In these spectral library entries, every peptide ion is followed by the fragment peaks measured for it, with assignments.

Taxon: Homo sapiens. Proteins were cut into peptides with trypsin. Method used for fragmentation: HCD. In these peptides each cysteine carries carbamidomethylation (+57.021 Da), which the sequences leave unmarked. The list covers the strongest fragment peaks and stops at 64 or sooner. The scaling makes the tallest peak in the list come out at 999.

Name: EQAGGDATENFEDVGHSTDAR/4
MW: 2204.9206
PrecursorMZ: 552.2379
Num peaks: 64
102.0556 349 a1
110.0718 313 H immonium
113.1078 742
114.1114 842
117.1150 956
120.0814 537 F immonium
121.1222 996
129.0665 310
129.1027 186
136.0760 194
141.1025 119
167.0812 63
171.1496 250
175.1194 167 y1
187.1084 71
201.1835 637
205.1902 199
212.1033 128
213.0871 57
219.1942 494
223.2011 194
230.0767 65 internal-GGD
234.1245 66
240.0981 396 b2-H2O
246.1568 999 y2
258.1087 154 b2
301.1155 189 internal-AGGD
305.2124 69
311.1359 179 b3-H2O
328.1293 60
343.6652 116 y6(2+)
392.1476 59 internal-FED
397.7714 64
421.7098 139 y8(2+)
451.3151 152
452.2803 155
479.2264 116 y9(2+)
516.8912 247
549.2638 329 y5
600.3987 69
620.3211 60
673.9255 354
674.2996 97 y12(2+)
674.4286 780
675.4481 61
675.9546 126
686.3271 129 y6
698.3656 125
715.4320 62
716.9394 145
717.4409 267
727.3644 119
727.8688 155
743.3411 506 y7
743.4666 64
746.4814 123
747.4742 56
752.4680 189
754.4785 150
754.9901 64
842.4098 174 y8
957.4425 174 y9
1043.6552 120
1086.4768 64 y10
ID confidence: 99%

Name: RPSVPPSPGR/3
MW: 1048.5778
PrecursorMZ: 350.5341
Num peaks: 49
114.9570 12
115.0873 18
126.4305 11
129.1027 47
130.0865 19
136.0762 17
137.6909 12
140.9832 12
149.0238 17
157.1089 34 y1-H2O
158.0916 15 y1-NH3
159.1134 22
165.1010 28 y3(2+)
170.3203 14
171.0593 35
175.1196 160 y1
182.2907 17
185.0924 32 internal-PS
195.1132 78 internal-PP
199.6116 24 y4-H2O(2+)
223.1089 45
254.1613 75 b2
257.1436 80 y5(2+)
269.1601 77 b5(2+)
282.1462 23 internal-PPS
284.0108 165
296.6654 33 y6-H2O(2+)
297.9536 17
305.6700 164 y6(2+)
308.9896 44
311.1819 18 y3-H2O
312.1671 26 y3-NH3
323.1833 26 b3-H2O
329.1938 322 y3
341.1920 199 b3
379.4770 19
394.2592 38
395.2406 31
398.2159 113 y4-H2O
410.2518 46
412.2681 659 a4
416.2282 115 y4
426.2112 90
440.2626 999 b4
472.2920 34
495.2700 215 y5-H2O
513.2788 475 y5
610.3308 31 y6
694.1224 25
ID confidence: 99%

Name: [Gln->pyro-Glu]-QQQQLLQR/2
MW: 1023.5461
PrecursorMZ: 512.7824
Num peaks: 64
110.0720 109
111.0446 53
120.0815 191
129.0554 105
129.0663 242
129.1030 210
130.0869 45
136.0763 306
143.1182 56
146.0930 42
147.1133 44
173.1291 56
175.1198 543 y1
212.1038 137 a2
219.1500 122
222.0886 115 b2-H2O
223.0720 42 b2-NH3
226.1190 53
239.1155 36
240.0989 638 b2
242.1505 35 internal-QL
249.1616 61
251.1507 46
253.0938 524
257.1248 286 internal-QQ
260.1984 124
284.0111 38
285.1679 34 y2-H2O
286.1516 159 y2-NH3
303.1788 789 y2
348.1688 45
351.1333 217 b3-NH3
353.1829 40
366.1779 356
368.1577 632 b3
375.7169 111
384.2319 219
385.1847 185 internal-QQQ
393.2387 38 y6(2+)
397.2567 230
399.2352 58 y3-NH3
416.2633 999 y3
462.1628 122
463.7711 43
479.1917 140 b4-NH3
480.9643 36
486.2923 43
494.2743 115
496.2151 443 b4
529.2731 42
529.3478 875 y4
530.2241 57
576.3022 113
592.2749 40 b5-NH3
609.3017 281 b5
640.3821 135 y5-NH3
657.4070 544 y5
712.3687 56
730.4102 36
768.4333 184 y6-NH3
776.3594 107
784.4609 61
785.4670 217 y6
852.4460 34
ID confidence: 99%

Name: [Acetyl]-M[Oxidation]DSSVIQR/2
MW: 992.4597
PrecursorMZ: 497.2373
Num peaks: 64
101.0717 202 Q immonium
102.0555 114
110.0717 267
112.0874 57 R-NH3 immonium
113.0716 44
115.0871 64
116.0711 49
120.0813 262
127.0868 69
129.0663 110
129.1026 623
130.0655 133
130.0866 184
136.0759 362
143.0821 44
143.1181 48
144.0810 129
147.1130 264
155.0819 59
157.1338 156
162.0585 55 a1
169.1338 151
171.0773 44
175.1194 649 y1
185.1653 52
190.0536 884 b1
197.1290 57
199.1811 43
201.1236 53
212.1396 52
217.0822 45
221.9233 376
237.1353 68
241.0823 51 b2-CH4SO
242.1507 51
251.1508 67
255.1459 61
272.1723 124
283.1036 49
284.1760 143
286.1514 138 y2-NH3
303.1780 161 y2
305.0814 61 b2
312.1714 135
338.1827 122
350.2190 56
382.1748 52
416.2625 178 y3
458.2357 264
478.2772 59
478.8252 265
480.2529 53
480.7870 61
509.2976 49
515.3302 115 y4
594.3024 64
602.3623 335 y5
610.2994 57
689.3954 370 y6
756.3995 148
786.4094 68 y7-H2O
804.4216 999 y7
810.3746 253
881.4116 186
ID confidence: 99%

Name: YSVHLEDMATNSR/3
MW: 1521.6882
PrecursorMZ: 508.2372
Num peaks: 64
101.0716 137
102.0557 123 E immonium
104.0535 244 M immonium
110.0719 311 H immonium
119.0497 99
120.0814 116
129.1027 332
130.0867 142
136.0760 999 Y immonium
143.1183 257
146.0638 94
147.1131 229
159.0767 78
159.0921 161
171.1133 139
174.0589 88
175.1194 192 y1
187.1445 71
199.1809 86
200.1398 57
216.0984 61 internal-TN
218.1504 118
222.0404 82
223.1080 87 a2
237.1349 77 internal-VH
244.1661 146
245.1244 63 y2-NH3
251.1508 85 internal-HL
262.1516 127 y2
299.1717 148
324.1672 117 internal-SVH
357.2322 83
359.1685 71 y3-NH3
376.1949 251 y3
412.7479 91
414.7226 64
415.2324 154
422.6959 92 b7(2+)
450.2173 70
459.2332 79 y4-H2O
477.2426 696 y4
487.2292 141 b4
495.2213 88 internal-HLED
499.2240 108
530.2694 126 y5-H2O
548.2798 564 y5
587.2712 142 y10(2+)
600.3163 73 b5
606.3267 156
619.3222 103
679.3197 93 y6
681.3211 113
713.4600 160
718.3901 78
719.4102 211
787.3626 55
794.3488 82 y7
830.4424 67
844.3846 364 b7
847.4691 138
918.5044 112
923.3907 105 y8
975.4250 71 b8
1036.4733 92 y9
ID confidence: 99%